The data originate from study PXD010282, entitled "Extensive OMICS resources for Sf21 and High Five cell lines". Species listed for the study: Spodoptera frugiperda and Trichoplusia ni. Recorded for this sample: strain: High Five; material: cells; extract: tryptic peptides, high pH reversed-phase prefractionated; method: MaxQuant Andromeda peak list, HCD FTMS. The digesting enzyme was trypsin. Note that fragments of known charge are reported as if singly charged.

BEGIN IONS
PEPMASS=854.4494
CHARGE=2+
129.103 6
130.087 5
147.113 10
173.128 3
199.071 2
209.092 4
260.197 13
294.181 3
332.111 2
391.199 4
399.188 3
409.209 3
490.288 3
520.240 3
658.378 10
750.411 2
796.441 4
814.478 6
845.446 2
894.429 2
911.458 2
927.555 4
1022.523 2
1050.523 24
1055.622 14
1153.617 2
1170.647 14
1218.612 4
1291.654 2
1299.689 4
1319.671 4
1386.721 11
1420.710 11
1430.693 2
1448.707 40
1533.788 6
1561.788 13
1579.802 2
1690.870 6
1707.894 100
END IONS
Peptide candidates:
1. [-17.0265]-QPLSEDQLRPATELK 99%
PTMs: cyclisation to pyroglutamate on the N-terminus; Calculated monoisotopic mass: 1706.8839 Da; Precursor error: +0.2 ppm; Intensity explained: 94%
Fragment ions: 147.113 (y1) | 260.197 (y2) | 490.288 (y4) | 658.378 (y6) | 814.478 (y7) | 927.555 (y8) | 1055.622 (y9) | 1170.647 (y10) | 1299.689 (y11) | 1386.721 (y12) | 750.411 (y13^2) | 209.092 (b2) | 409.209 (b4) | 894.429 (b8) | 1050.523 (b9) | 1218.612 (b11) | 1319.671 (b12) | 1448.707 (b13) | 1561.788 (b14) | 129.103 (y1-H2O) | 130.087 (y1-NH3) | 1153.617 (y10-NH3) | 391.199 (b4-H2O) | 520.240 (b5-H2O) | 1430.693 (b13-H2O) | 294.181 (a3) | 1022.523 (a9) | 1420.710 (a13) | 1533.788 (a14) | 845.446 (parent-H2O^2) | 1707.894 (parent) | 332.111 (int(SED)) | 399.188 (int(PATE))